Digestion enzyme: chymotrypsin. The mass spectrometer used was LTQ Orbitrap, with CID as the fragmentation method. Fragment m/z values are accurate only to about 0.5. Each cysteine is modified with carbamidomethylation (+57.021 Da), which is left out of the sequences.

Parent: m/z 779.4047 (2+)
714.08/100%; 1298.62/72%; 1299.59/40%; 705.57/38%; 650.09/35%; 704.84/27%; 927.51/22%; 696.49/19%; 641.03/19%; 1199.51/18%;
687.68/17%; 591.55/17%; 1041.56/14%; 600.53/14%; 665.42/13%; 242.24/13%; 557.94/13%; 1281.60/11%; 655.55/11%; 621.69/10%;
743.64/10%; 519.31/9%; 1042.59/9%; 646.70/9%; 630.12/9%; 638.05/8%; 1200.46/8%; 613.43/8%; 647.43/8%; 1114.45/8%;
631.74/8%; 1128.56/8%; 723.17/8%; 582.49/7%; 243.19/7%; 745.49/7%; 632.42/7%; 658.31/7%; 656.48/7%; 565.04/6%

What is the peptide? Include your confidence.
ALSKHQDFNSAVQL (confident)

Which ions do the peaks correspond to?
y2-18 242.24 | b5-18 519.31 | b10^2 565.04 | b11^2 600.53 | y6-18 613.43 | b6-18 647.43 | b12^2 650.09 | b6 665.42 | y12^2 687.68 | b13^2 714.08 | b8 927.51 | b9 1041.56 | b9 M+1 1042.59 | b10 1128.56 | b11 1199.51 | b11 M+1 1200.46 | b12-17 1281.60 | b12 1298.62 | b12 M+1 1299.59

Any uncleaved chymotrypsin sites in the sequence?
The missed-cleavage count is 2, with no cut after L2 and F8.

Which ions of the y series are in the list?
y12.